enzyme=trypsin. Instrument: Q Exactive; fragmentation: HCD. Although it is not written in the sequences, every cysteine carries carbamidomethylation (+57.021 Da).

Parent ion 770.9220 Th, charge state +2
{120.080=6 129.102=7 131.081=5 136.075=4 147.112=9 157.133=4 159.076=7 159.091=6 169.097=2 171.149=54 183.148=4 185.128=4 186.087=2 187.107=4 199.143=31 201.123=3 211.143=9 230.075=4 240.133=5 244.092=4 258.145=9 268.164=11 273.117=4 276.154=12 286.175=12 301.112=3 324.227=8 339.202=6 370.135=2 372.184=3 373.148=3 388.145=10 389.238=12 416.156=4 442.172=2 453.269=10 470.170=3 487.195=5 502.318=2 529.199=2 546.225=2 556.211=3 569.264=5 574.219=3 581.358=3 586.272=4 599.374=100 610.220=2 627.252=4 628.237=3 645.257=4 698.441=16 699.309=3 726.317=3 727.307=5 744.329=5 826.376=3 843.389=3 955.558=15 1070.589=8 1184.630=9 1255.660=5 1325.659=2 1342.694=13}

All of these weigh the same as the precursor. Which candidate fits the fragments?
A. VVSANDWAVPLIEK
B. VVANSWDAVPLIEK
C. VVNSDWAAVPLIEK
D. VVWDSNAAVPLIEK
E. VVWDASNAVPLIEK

A, which is VVSANDWAVPLIEK.

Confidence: 99%
Peaks accounted for:
y1+	147.112
y2+	276.154
y3+	389.238
y4+	502.318
y5+	599.374
y6+	698.441
y8+	955.558
y9+	1070.589
y10+	1184.630
y11+	1255.660
y12+	1342.694
b2+	199.143
b3+	286.175
b8+	843.389
y1-H2O+	129.102
y2-H2O+	258.145
y5-H2O+	581.358
y12-NH3+	1325.659
b3-H2O+	268.164
b4-H2O+	339.202
b8-NH3+	826.376
a2+	171.149
int(SA-CO)	131.081
int(SA)	159.076
int(VS-H2O)	169.097
int(PL-CO)	183.148
int(AN)	186.087
int(VS)	187.107
int(PL)	211.143
int(ND)	230.075
int(SAN)	273.117
int(AND)	301.112
int(PLI)	324.227
int(VSAN)	372.184
int(DWA)	373.148
int(SAND)	388.145
int(NDW)	416.156
int(PLIE)	453.269
int(ANDW)	487.195
imm. W	159.091